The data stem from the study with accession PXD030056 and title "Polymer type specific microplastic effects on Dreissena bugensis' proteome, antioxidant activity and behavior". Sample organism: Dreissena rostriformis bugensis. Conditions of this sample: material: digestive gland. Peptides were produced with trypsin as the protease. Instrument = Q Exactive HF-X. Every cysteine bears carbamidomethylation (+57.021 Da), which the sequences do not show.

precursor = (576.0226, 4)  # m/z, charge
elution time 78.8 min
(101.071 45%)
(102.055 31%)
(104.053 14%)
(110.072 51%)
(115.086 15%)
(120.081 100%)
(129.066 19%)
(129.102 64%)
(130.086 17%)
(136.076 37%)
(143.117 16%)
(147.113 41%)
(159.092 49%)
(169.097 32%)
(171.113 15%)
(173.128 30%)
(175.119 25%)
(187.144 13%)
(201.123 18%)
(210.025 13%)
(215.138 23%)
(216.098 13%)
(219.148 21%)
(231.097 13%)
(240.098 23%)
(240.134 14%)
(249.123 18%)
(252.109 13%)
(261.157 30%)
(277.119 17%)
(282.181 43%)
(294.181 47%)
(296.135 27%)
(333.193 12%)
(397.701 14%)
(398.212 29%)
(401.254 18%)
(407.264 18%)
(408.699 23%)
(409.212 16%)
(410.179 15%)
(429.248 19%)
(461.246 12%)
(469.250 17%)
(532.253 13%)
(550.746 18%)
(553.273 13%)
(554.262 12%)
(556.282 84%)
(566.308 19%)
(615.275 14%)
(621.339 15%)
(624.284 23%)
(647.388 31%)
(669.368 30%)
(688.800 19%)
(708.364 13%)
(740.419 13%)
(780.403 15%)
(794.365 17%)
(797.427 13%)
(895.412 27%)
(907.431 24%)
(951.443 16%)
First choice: ASHKEWMTEFEQQISAHNK
How sure: 99%
Not ruled out: none
Modified residues: none
Calculated mass: 2300.0644 Da
Error: -1.4 ppm
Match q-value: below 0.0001
Observed mass: 2300.061 Da
Annotated peaks: 147.113: y1; 261.157: y2; 398.212: y3; 469.250: y4; 556.282: y5; 669.368: y6; 797.427: y7; 296.135: b3; 553.273: b5; 550.746: b9²⁺; 624.284: b10²⁺; 688.800: b11²⁺; 129.102: y1-H2O; 130.086: y1-NH3; 780.403: y7-NH3; 615.275: b10-H2O²⁺; 410.179: internal SAHN; 101.071: imm. Q; 102.055: imm. E; 104.053: imm. M; 110.072: imm. H; 120.081: imm. F; 159.092: imm. W